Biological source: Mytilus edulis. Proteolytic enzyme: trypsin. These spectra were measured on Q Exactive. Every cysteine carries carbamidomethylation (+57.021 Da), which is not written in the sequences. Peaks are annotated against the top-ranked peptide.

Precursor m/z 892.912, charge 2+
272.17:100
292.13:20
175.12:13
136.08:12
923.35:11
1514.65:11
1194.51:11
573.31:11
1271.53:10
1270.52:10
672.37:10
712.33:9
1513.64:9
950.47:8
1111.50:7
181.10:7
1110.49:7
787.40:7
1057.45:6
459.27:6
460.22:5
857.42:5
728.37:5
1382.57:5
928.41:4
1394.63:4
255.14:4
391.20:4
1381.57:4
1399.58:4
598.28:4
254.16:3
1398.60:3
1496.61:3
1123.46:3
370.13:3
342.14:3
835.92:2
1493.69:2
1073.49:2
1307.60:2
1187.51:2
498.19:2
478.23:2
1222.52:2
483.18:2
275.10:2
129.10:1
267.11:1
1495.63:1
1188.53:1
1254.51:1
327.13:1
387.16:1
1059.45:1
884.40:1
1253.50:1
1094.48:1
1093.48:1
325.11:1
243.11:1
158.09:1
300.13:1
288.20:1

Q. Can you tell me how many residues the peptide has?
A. Peptide length = 15 residues.

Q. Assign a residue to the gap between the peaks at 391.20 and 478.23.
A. Gap 87.03: serine (S), residue mass 87.03.

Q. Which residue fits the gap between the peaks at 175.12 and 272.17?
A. The spacing of 97.05 matches proline (P), whose residue mass is 97.05.

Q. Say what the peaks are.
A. y2 at 272.17, b2 at 292.13, y1 at 175.12, imm Y at 136.08, b13 13C at 1514.65, y10 at 1194.51, b5-H2O at 573.31, y6 at 712.33, b13 at 1513.64, y9 at 1057.45, b4-H2O at 460.22, b7 at 857.42, b6 at 728.37, y8 at 928.41, y12 at 1394.63, y2-NH3 at 255.14, b3 at 391.20, y2-H2O at 254.16, b13-NH3 at 1496.61, y13 at 1493.69, b9 at 1073.49, y11 at 1307.60, b4 at 478.23, int HETD at 483.18, b2-NH3 at 275.10, int HE at 267.11, b13-H2O at 1495.63, int DNP at 327.13, precursor-NH3^2 at 884.40, y1-NH3 at 158.09

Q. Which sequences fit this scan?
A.
1. YQVSIHETDNPNDPR: confident, 99%

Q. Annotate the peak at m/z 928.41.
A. m/z 928.41 represents y8, namely the last 8 residues (TDNPNDPR), charge 1+.

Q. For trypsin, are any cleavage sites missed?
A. Count: 0.